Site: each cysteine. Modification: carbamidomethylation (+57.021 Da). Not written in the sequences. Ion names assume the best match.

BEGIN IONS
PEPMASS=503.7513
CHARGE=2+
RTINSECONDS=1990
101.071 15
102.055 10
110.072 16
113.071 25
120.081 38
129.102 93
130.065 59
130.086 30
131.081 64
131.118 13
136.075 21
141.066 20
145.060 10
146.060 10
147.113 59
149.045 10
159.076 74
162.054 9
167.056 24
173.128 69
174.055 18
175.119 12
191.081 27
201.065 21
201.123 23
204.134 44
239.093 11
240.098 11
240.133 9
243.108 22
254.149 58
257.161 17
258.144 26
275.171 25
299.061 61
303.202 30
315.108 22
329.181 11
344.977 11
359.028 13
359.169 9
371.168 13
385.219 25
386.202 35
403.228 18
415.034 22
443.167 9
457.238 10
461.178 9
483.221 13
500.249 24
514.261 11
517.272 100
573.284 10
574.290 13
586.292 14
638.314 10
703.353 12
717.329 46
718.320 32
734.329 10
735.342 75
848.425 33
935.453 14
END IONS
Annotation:
517.27,y4
129.10,y1-H2O
735.34,y5
159.08,b2
173.13,SI-CO internal
131.08,a2
147.11,y1
254.15,b3-H2O
386.20,y3-NH3
848.43,y6
718.32,y5-NH3
130.09,y1-NH3
258.14,y2-NH3
385.22,y3-H2O
275.17,y2
500.25,y4-NH3
201.12,SI internal
243.11,NQ internal
141.07,b2-H2O
403.23,y3
257.16,y2-H2O
101.07,Imm-Q
935.45,y7
371.17,NQQ internal
461.18,W[Dioxidation]NQ internal
Potential peptides:
- ASIW[Dioxidation]NQQK (confidence 0.90)
Modifications: dioxidation on W4 | Formula: C43H67N13O15 | Matched intensity: 57% | Bond coverage: 7 of 7 | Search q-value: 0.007 | Observed mass: 1005.488 Da | Order not fixed by the main ion series: none

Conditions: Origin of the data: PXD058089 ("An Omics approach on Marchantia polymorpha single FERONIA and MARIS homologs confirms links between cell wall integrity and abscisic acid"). Organism: Marchantia polymorpha. Sample conditions: run type: fraction series; material: thallus with rhizoids; pooled conditions: Tak-1, Tak-2, Mpfer-1, Mpmri-1; extract: strong cation exchange fractionation; fraction: SCX fraction 7. For digestion, trypsin was used. Instrument: Q Exactive Plus (fragmentation by HCD).